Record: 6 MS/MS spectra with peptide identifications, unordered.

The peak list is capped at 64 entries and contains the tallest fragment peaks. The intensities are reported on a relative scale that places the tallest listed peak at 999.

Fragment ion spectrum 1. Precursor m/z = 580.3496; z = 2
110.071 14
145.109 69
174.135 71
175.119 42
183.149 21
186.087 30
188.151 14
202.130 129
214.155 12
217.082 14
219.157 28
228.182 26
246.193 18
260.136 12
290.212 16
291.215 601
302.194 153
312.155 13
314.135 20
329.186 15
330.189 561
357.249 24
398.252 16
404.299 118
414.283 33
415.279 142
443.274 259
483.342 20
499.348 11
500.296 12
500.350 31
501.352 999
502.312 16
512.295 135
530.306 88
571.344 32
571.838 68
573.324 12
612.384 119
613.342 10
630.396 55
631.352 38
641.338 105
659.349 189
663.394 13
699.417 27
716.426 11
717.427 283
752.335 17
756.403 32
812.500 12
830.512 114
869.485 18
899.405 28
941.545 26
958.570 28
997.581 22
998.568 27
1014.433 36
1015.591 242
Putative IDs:
1. [iTRAQ4plex]-GQISEPLK[iTRAQ4plex]: high, 99%
Monoisotopic mass: 1158.6852 Da; Backbone bonds with an ion: 7 of 7; Source protein: Hexokinase-1 (Hk1, P17710); Residues whose order the peaks leave open: none
Matched peaks: cleaved tag (145.109); a(1) (174.135); b(1) (202.130); internal SE (217.082); y(1) (291.215); a(2) (302.194); internal SEP (314.135); b(2) (330.189); y(2) (404.299); a(3) (415.279); b(3) (443.274); y(3)-H2O (483.342); y(3) (501.352); a(4) (502.312); b(4)-H2O (512.295); b(4) (530.306); parent-H2O^2+ (571.344); parent-NH3^2+ (571.838); y(4)-H2O (612.384); y(4) (630.396); a(5) (631.352); b(5)-H2O (641.338); b(5) (659.349); y(5)-H2O (699.417); y(5) (717.427); b(6) (756.403); y(6)-H2O (812.500); y(6) (830.512); b(7) (869.485); y(7)-NH3 (941.545); y(7) (958.570)

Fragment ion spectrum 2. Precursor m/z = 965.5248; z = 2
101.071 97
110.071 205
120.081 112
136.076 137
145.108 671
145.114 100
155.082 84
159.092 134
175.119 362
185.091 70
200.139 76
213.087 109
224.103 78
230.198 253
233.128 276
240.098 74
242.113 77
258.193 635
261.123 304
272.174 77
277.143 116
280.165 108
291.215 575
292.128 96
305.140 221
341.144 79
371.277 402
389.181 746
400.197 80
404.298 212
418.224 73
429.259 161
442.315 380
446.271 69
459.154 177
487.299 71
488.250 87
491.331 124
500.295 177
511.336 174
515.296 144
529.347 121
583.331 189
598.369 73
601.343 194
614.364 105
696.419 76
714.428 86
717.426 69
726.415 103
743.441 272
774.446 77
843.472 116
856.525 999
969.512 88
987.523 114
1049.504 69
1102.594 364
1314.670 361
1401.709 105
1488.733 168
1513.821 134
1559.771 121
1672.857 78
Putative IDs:
1. [iTRAQ4plex]-IIASSPDMDLPTVSALR: high, 99%
Monoisotopic mass: 1929.0363 Da; Backbone bonds with an ion: 10 of 16; Source protein: Pyrroline-5-carboxylate reductase 2 (Pycr2, Q922Q4); Residues whose order the peaks leave open: P6-D7, M8-D9, P11-V13, S14-L16
Matched peaks: cleaved tag (145.108); y(1) (175.119); internal SP (185.091); internal PD (213.087); a(1) (230.198); b(1) (258.193); b(2) (371.277); b(3) (442.315); y(4) (446.271); internal PDMD (459.154); b(4)-H2O (511.336); b(4) (529.347); b(5)-H2O (598.369); y(7)-NH3 (726.415); y(7) (743.441); y(8) (856.525); y(10) (1102.594); y(12) (1314.670); y(13) (1401.709); y(14) (1488.733); y(15) (1559.771); y(16) (1672.857)

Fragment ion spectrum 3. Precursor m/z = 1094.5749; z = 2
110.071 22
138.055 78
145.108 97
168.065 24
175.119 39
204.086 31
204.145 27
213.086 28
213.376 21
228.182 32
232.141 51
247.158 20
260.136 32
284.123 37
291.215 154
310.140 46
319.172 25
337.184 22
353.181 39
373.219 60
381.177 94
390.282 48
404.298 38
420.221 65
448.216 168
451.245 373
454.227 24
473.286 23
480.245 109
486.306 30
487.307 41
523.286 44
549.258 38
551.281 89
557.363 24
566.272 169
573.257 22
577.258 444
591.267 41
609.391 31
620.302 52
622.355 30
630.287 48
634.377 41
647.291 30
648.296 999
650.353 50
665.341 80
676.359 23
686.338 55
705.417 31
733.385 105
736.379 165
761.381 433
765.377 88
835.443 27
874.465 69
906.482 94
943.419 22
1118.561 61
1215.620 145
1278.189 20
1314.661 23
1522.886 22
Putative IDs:
1. [iTRAQ4plex]-SSEEALIVPPDAVAVDC[Carbamidomethyl]K[iTRAQ4plex]: high, 99%
Monoisotopic mass: 2187.1337 Da; Backbone bonds with an ion: 16 of 17; Source protein: Integral membrane protein 2B (Itm2b, O89051); Residues whose order the peaks leave open: P10-D11
Matched peaks: cleaved tag (145.108); a(1) (204.145); internal PD (213.086); b(1) (232.141); internal PDA (284.123); y(1) (291.215); internal PPD (310.140); b(2) (319.172); internal PPDA (381.177); a(3) (420.221); b(3) (448.216); y(2) (451.245); internal PDAVA (454.227); internal PPDAV (480.245); internal PPDAVA (551.281); y(3) (566.272); b(4) (577.258); a(5) (620.302); b(5)-H2O (630.287); b(5) (648.296); y(4) (665.341); a(6) (733.385); y(5) (736.379); b(6) (761.381); y(6) (835.443); b(7) (874.465); y(7) (906.482); y(9) (1118.561); y(10) (1215.620)

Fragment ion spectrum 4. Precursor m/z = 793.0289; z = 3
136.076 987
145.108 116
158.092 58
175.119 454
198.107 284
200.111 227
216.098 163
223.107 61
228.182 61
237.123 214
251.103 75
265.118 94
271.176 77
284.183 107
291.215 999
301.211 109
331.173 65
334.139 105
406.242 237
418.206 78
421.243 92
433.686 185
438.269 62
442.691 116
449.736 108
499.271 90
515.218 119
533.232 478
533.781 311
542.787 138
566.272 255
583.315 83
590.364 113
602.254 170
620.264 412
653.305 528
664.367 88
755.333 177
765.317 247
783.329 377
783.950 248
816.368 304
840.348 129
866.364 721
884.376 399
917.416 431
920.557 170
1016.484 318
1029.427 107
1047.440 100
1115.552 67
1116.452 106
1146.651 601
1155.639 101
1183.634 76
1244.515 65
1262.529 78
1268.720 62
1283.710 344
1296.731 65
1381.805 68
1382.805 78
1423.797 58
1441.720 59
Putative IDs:
1. [iTRAQ4plex]-GESDSYTYSQVVTYSC[Carbamidomethyl]DK[iTRAQ4plex]: high, 99%
Monoisotopic mass: 2376.0671 Da; Backbone bonds with an ion: 15 of 17; Source protein: Complement decay-accelerating factor, GPI-anchored (Cd55, Q61475); Residues whose order the peaks leave open: G1-E2, S9-Q10
Matched peaks: Y immonium (136.076); cleaved tag (145.108); internal SQ (216.098); internal SY-CO (223.107); internal YT-CO (237.123); internal SY (251.103); internal YT (265.118); y(1) (291.215); b(2) (331.173); y(2) (406.242); b(3) (418.206); b(4)-H2O (515.218); b(4) (533.232); y(3) (566.272); b(5)-H2O (602.254); b(5) (620.264); y(4) (653.305); a(6) (755.333); b(6)-H2O (765.317); b(6) (783.329); y(5) (816.368); b(7)-H2O (866.364); b(7) (884.376); y(6) (917.416); y(7) (1016.484); b(8)-H2O (1029.427); b(8) (1047.440); y(8) (1115.552); b(9)-H2O (1116.452); b(10)-H2O (1244.515); b(10) (1262.529)

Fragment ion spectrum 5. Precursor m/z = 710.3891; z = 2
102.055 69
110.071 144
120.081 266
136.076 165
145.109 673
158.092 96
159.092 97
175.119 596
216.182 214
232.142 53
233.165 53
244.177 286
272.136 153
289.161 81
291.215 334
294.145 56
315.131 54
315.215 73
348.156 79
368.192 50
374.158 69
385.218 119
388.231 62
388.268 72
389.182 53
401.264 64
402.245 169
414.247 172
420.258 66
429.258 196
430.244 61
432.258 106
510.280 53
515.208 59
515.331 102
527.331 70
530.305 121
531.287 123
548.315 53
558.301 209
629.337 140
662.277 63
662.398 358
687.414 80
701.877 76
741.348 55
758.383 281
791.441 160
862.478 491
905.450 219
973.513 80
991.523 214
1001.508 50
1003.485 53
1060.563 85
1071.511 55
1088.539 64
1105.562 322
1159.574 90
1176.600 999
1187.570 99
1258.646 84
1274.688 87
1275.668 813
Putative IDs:
1. [iTRAQ4plex]-VANEAEFILNR: high, 99%
Monoisotopic mass: 1418.7640 Da; Backbone bonds with an ion: 10 of 10; Source protein: Neurobeachin (Nbea, Q9EPN1); Residues whose order the peaks leave open: none
Matched peaks: E immonium (102.055); F immonium (120.081); cleaved tag (145.109); y(1)-NH3 (158.092); y(1) (175.119); a(1) (216.182); b(1) (244.177); y(2)-NH3 (272.136); y(2) (289.161); internal ANE (315.131); b(2) (315.215); internal AEF (348.156); y(3)-NH3 (385.218); a(3) (401.264); y(3) (402.245); b(3) (429.258); y(4) (515.331); a(4) (530.305); b(4) (558.301); b(5) (629.337); y(5) (662.398); parent-NH3^2+ (701.877); b(6)-NH3 (741.348); b(6) (758.383); y(6) (791.441); y(7) (862.478); b(7) (905.450); y(8)-H2O (973.513); y(8) (991.523); b(8)-NH3 (1001.508); y(9)-NH3 (1088.539); y(9) (1105.562); y(10)-NH3 (1159.574); y(10) (1176.600)

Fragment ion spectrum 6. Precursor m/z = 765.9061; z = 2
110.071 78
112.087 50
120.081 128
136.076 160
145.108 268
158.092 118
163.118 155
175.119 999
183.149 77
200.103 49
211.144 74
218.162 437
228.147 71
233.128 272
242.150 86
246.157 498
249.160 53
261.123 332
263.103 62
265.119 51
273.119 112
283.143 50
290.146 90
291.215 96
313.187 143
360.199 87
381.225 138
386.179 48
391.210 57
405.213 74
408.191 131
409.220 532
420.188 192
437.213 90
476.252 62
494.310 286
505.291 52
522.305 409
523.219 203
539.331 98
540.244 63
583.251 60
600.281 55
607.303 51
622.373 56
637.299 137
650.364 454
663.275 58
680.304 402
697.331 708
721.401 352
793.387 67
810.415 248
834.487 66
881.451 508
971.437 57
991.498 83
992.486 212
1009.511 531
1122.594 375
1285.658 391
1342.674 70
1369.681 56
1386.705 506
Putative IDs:
1. [iTRAQ4plex]-TYLQALPYFDR: high, 99%
Monoisotopic mass: 1529.8000 Da; Backbone bonds with an ion: 10 of 10; Source protein: NADH dehydrogenase [ubiquinone] iron-sulfur protein 2, mitochondrial (Ndufs2, Q91WD5); Residues whose order the peaks leave open: none
Matched peaks: R-NH3 immonium (112.087); F immonium (120.081); Y immonium (136.076); cleaved tag (145.108); y(1)-NH3 (158.092); y(1) (175.119); internal LP-CO (183.149); internal QA (200.103); internal LP (211.144); a(1) (218.162); internal PY-CO (233.128); internal LQ (242.150); b(1) (246.157); internal PY (261.123); internal FD (263.103); y(2)-NH3 (273.119); y(2) (290.146); internal LQA (313.187); a(2) (381.225); b(2)-H2O (391.210); internal YLQ (405.213); internal PYF (408.191); b(2) (409.220); y(3)-NH3 (420.188); y(3) (437.213); internal YLQA (476.252); a(3) (494.310); b(3) (522.305); internal PYFD (523.219); y(4)-NH3 (583.251); y(4) (600.281); a(4) (622.373); b(4) (650.364); y(5)-NH3 (680.304); y(5) (697.331); b(5) (721.401); y(6)-NH3 (793.387); y(6) (810.415); b(6) (834.487); y(7) (881.451); y(8)-H2O (991.498); y(8)-NH3 (992.486); y(8) (1009.511); y(9) (1122.594); y(10) (1285.658)

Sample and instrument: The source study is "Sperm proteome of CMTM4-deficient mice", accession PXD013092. The analysed material came from Mus musculus. The sample: material: sperm; itraq mix: Cmtm4 knockout and wild type. Proteolysis was carried out with trypsin. Instrument | Q Exactive.